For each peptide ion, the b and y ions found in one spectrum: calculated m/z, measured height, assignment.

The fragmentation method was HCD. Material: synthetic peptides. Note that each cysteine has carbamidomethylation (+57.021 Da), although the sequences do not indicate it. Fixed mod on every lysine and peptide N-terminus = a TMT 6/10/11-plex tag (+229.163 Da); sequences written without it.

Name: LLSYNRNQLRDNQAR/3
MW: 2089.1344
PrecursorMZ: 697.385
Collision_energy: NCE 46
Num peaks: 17
175.12 100 y1
246.16 15 y2
343.25 69 b1
374.21 9 y3
456.34 38 b2
488.26 70 y4
488.79 7 b6(2+)
543.37 51 b3
545.81 4 b7(2+)
557.79 4 y9(2+)
603.28 24 y5
609.84 7 b8(2+)
666.39 6 b9(2+)
706.43 9 b4
759.39 3 y6
820.48 9 b5
858.97 3 b12(2+)

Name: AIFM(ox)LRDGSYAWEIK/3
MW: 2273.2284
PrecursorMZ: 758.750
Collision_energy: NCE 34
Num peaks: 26
301.21 47 b1
376.28 100 y1
402.74 3 y4(2+)
414.29 36 b2
489.29 5 b6(2+)
489.36 72 y2
546.81 18 b7(2+)
561.36 15 b3
575.32 3 b8(2+)
618.40 51 y3
618.83 4 b9(2+)
700.37 7 b10(2+)
708.40 16 b4
735.88 13 b11(2+)
783.93 13 y11(2+)
804.48 35 y4
821.48 4 b5
828.92 6 b12(2+)
875.52 18 y5
893.45 14 b13(2+)
930.98 6 y13(2+)
949.99 7 b14(2+)
987.52 5 y14(2+)
1038.58 8 y6
1182.64 10 y8
1297.66 4 y9

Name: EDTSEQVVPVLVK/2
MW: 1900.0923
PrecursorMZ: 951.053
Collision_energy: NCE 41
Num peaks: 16
359.21 16 b1
376.28 57 y1
474.24 44 b2
475.34 27 y2
575.29 13 b3
588.43 32 y3
662.32 15 b4
687.50 3 y4
784.55 63 y5
791.36 35 b5
883.62 12 y6
919.42 100 b6
982.69 2 y7
1018.49 59 b7
1117.56 30 b8
1313.68 3 b10

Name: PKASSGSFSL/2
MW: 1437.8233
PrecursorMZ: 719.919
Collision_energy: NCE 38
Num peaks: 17
132.10 6 y1
219.13 20 y2
366.20 2 y3
465.29 14 b5(2+)
493.81 27 b6(2+)
537.32 100 b7(2+)
610.86 58 b8(2+)
654.37 44 b9(2+)
684.48 5 b2
755.52 5 b3
842.55 3 b4
929.58 3 b5
986.60 6 b6
1073.64 12 b7
1112.61 2 y9
1220.70 3 b8
1307.74 1 b9

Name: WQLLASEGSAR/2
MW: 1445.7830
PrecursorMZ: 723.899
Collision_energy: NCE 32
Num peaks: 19
175.12 95 y1
246.16 11 y2
390.21 89 y4
416.25 77 b1
519.25 6 y5
544.31 82 b2
606.28 20 y6
657.39 70 b3
677.32 41 y7
770.48 61 b4
790.41 54 y8
841.51 52 b5
903.49 62 y9
928.55 26 b6
1031.55 100 y10
1057.59 44 b7
1114.61 14 b8
1201.64 19 b9
1272.68 29 b10

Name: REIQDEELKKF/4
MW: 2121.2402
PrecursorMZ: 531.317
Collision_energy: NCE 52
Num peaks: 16
166.09 33 y1
193.64 53 b1(2+)
258.16 39 b2(2+)
314.70 10 b3(2+)
378.73 24 b4(2+)
386.27 65 b1
436.25 100 b5(2+)
500.77 27 b6(2+)
515.31 31 b2
523.34 86 y2
565.29 18 b7(2+)
628.40 31 b3
756.46 16 b4
871.48 76 b5
1000.53 22 b6
1129.57 25 b7

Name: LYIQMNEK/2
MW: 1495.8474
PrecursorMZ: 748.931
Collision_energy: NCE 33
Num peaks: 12
343.25 93 b1
376.28 95 y1
505.32 27 y2
506.32 100 b2
619.40 70 b3
747.46 45 b4
750.40 47 y4
878.46 71 y5
991.54 52 y6
992.54 26 b6
1121.59 19 b7
1154.61 63 y7

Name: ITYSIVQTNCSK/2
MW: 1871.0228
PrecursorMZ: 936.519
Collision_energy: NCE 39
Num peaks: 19
343.25 93 b1
376.28 44 y1
444.30 70 b2
463.31 37 y2
607.37 41 b3
623.34 29 y3
694.40 100 b4
737.38 40 y4
807.48 53 b5
838.43 48 y5
906.55 42 b6
966.49 38 y6
1034.61 19 b7
1065.56 36 y7
1135.66 6 b8
1178.64 12 y8
1265.67 18 y9
1428.74 12 y10
1529.78 9 y11

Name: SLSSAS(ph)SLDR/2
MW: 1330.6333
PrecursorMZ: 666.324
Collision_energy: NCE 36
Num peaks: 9
175.12 100 y1
290.15 7 y2
317.20 27 b1
403.23 3 y3
430.29 68 b2
490.26 8 y4
517.32 14 b3
604.35 15 b4
675.39 7 b5

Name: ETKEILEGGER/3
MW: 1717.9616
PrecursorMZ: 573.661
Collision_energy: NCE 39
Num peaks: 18
175.12 100 y1
359.21 30 b1
409.26 17 b3(2+)
418.20 91 y4
460.26 9 b2
473.78 89 b4(2+)
530.33 91 b5(2+)
547.25 19 y5
586.87 70 b6(2+)
630.36 9 y9(2+)
651.39 74 b7(2+)
660.33 30 y6
679.90 35 b8(2+)
680.89 46 y10(2+)
708.41 44 b9(2+)
772.93 61 b10(2+)
773.42 69 y7
902.46 13 y8

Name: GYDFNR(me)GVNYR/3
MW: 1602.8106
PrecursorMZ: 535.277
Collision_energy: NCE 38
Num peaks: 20
175.12 37 y1
287.19 5 b1
338.18 6 y2
389.72 2 y6(2+)
446.74 4 y7(2+)
450.26 13 b2
452.23 12 y3
498.76 5 b6(2+)
520.28 100 y8(2+)
527.27 10 b7(2+)
551.29 7 y4
565.28 97 b3
576.80 12 b8(2+)
577.79 4 y9(2+)
608.32 51 y5
633.83 44 b9(2+)
659.32 3 y10(2+)
712.35 14 b4
715.36 20 b10(2+)
826.39 9 b5

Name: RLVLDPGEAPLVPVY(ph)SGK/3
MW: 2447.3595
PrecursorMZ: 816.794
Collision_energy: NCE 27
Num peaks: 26
376.28 2 y1
413.77 31 b5(2+)
433.30 2 y2
480.24 100 y6(2+)
520.33 3 y3
529.78 9 y7(2+)
555.33 6 b8(2+)
590.85 13 b9(2+)
634.85 10 y9(2+)
639.37 6 b10(2+)
670.36 2 y10(2+)
695.92 27 b11(2+)
745.45 67 b12(2+)
763.36 5 y4
811.92 10 y13(2+)
826.53 20 b5
843.51 2 b14(2+)
862.43 2 y5
959.48 54 y6
1058.55 4 y7
1109.65 2 b8
1180.69 6 b9
1268.69 2 y9
1390.83 2 b11
1489.89 13 b12
1622.84 3 y13